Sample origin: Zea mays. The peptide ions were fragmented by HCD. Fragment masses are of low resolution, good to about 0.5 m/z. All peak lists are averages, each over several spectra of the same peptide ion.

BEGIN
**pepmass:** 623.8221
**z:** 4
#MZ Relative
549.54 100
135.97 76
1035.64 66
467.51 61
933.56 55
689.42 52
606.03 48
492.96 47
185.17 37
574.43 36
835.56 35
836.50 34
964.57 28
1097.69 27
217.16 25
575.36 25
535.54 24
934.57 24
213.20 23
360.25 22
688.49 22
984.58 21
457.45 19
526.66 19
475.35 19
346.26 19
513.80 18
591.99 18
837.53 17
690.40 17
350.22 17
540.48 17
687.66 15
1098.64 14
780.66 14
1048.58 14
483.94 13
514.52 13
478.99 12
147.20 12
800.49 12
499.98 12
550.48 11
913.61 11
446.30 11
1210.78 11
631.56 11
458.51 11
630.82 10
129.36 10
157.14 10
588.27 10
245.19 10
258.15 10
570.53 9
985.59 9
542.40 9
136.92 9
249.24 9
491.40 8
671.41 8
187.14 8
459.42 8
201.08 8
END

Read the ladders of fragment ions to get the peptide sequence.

Precursor neutral mass is 2491.259 Da (m/z 623.8221, charge state 4+).

We read the y series from the C-terminus, starting from water plus a proton (19.018):
y1 147.20: +128.18 = K/Q
y3 346.26: +199.06 = possibly A + K/Q
y4 475.35: +129.09 = E
y5 574.43: +99.08 = V
y6 689.42: +114.99 = D
y7 836.50: +147.08 = F
y8 933.56: +97.06 = P
y9 1048.58: +115.02 = D
MH+ minus the last y ion: 1443.69 = a stretch of undetermined residues

b ions, from the N-terminus, starting at a proton (1.007):
b? 542.40: +541.39 = a stretch of undetermined residues
b? 671.41: +129.01 = E
b? 800.49: +129.08 = E
b? 913.61: +113.12 = L/I
b? 984.58: +70.97 = A
b? 1097.69: +113.11 = L/I
b? 1210.78: +113.09 = L/I

b 1210.78 plus y 1048.58 differs from the neutral mass plus two protons by 233.91 = a stretch of undetermined residues

Combined: [541.39 Da]EELALL[233.91 Da]DPFDVE[199.06 Da](K/Q). These steps give only the mass of each gap. Any L could be I.

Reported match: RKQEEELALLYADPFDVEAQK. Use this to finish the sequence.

541.39: RKQE, 541.297 by calculation
233.91: YA, 234.100 by calculation
199.06: AQ, 199.096 by calculation
Calculated mass 2491.259 Da; observed 2491.259 Da.

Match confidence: 99%
Assigned peaks:
b_9^2 549.54
imm(Y) 135.97
y_8^2 467.51
y_8 933.56
y_6 689.42
b_10^2 606.03
b_8^2 492.96
y_5 574.43
y_7 836.50
b_9 1097.69
y_8 iso1 934.57
b_8 984.58
b_7^2 457.45
y_4 475.35
y_3 346.26
y_7 iso1 837.53
y_6 iso1 690.40
b_11^2 687.66
b_9 iso1 1098.64
b_13^2 780.66
y_9 1048.58
y_1 147.20
b_6 800.49
b_7 913.61
b_10 1210.78
b_8 iso1 985.59
b_4 542.40
b_5 671.41